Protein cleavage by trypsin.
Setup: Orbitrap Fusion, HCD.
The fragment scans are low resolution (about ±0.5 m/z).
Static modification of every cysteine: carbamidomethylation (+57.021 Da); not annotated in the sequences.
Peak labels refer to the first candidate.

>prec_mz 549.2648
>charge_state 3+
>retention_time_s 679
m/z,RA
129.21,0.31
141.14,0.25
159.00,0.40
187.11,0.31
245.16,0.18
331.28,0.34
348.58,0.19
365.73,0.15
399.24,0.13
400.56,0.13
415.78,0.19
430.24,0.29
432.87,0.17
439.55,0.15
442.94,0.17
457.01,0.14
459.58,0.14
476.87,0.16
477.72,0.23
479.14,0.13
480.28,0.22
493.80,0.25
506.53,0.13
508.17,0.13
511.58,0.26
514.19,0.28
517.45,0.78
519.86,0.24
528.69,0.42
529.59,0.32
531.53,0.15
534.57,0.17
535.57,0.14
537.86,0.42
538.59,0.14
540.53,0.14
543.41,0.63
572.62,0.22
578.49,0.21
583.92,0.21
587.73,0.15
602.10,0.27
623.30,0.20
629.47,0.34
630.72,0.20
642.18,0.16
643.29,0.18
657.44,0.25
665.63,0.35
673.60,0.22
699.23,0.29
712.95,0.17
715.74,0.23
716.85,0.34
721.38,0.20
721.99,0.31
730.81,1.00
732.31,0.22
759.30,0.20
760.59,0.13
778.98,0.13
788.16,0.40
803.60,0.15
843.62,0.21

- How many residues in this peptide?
  Length: 16 residues.

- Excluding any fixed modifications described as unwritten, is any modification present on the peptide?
  No, none.

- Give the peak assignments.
  331.28: y_3 +SPK
430.24: y_4 +V
572.62: y_6 +AA
629.47: y_7 +G
803.60: y_9 +SS
602.10: y_12++ +RDQ
730.81: y_14++ +EQ
788.16: y_15++ +D
187.11: b_2 +AD
843.62: b_7
537.86: b_10++ +SSG
129.21: y_1-H2O
543.41: precursor-H2O+++

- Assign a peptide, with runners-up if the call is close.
  1. ADEQRDQSSGAAVSPK	0.99

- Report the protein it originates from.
  Uncharacterized protein (BK022_20120, A0A1S1NX66), residues 2 to 17 (not unique: other genes encoding it, 1).

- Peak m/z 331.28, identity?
  Peak at m/z 331.28, assigned y_3: the last 3 residues (SPK), charge 1+.

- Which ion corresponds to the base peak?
  m/z: 730.81 | Ion: y_14++ | Description: the last 14 residues (EQRDQSSGAAVSPK), charge 2+

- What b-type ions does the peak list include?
  b2, b7 and b10.